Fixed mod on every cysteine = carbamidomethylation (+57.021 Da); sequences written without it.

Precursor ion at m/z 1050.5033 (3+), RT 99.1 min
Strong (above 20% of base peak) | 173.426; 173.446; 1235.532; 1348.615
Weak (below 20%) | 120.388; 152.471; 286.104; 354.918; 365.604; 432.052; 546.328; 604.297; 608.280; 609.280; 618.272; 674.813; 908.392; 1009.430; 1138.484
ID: LSSSTQPAPVSAATSSDTILPETGQDTACTR (confidence 0.60)
Interpreted peaks: y5 (608.280) | y8 (908.392) | y9 (1009.430) | y10 (1138.484) | y11 (1235.532) | y11²⁺ (618.272) | y12 (1348.615) | y12²⁺ (674.813) | b6 (604.297)

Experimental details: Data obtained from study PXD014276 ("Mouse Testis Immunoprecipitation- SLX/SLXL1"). Material from Mus musculus was analysed. Experimental condition: material: testis lysate; treatment: SLX/SLXL1 antibody immunoprecipitation. Digestion enzyme: trypsin. The data were collected using HCD fragmentation.